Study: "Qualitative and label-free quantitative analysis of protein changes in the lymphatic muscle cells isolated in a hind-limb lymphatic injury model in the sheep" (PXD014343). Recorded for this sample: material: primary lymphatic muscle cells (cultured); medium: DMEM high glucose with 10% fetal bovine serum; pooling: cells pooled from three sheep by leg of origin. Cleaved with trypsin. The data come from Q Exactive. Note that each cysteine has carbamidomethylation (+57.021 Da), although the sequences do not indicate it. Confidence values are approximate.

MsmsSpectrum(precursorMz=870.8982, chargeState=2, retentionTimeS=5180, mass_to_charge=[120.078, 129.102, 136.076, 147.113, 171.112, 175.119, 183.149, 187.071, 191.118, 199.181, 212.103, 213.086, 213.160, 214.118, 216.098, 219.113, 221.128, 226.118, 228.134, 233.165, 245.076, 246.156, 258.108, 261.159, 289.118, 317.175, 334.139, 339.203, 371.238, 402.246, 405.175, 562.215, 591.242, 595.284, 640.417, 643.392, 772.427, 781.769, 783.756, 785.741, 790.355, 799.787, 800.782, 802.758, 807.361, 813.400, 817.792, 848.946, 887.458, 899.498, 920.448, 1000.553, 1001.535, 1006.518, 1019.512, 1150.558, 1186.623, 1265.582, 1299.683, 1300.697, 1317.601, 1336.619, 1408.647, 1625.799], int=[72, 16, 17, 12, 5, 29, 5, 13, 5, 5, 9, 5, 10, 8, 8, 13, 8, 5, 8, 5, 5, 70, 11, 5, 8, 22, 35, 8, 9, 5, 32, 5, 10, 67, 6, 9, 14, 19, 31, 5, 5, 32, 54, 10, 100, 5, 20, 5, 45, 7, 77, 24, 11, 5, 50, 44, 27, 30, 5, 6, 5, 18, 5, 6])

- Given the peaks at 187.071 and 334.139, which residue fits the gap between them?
  The gap comes to 147.068. The residue that fits is phenylalanine (F), residue mass 147.068.

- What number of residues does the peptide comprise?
  Number of residues: 16.

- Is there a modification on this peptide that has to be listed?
  Modifications to report: none.

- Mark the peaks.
  175.12 is y(1), 246.16 is y(2), 595.28 is y(5), 807.36 is y(7), 920.45 is y(8), 1019.51 is y(9), 1150.56 is y(10), 1265.58 is y(11), 1336.62 is y(12), 187.07 is b(2), 334.14 is b(3), 405.18 is b(4), 591.24 is b(6), 191.12 is internal AF-CO, 213.09 is internal PD, 213.16 is internal VL, 219.11 is internal AF, 258.11 is internal AAD, 562.22 is internal PDSFD, 120.08 is imm(F)

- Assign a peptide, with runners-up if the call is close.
  1. DAFAADMVLPDSFDAR	high, 99%

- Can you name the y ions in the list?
  y1, y2, y5, y7, y8, y9, y10, y11 and y12.

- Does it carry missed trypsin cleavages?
  No, none.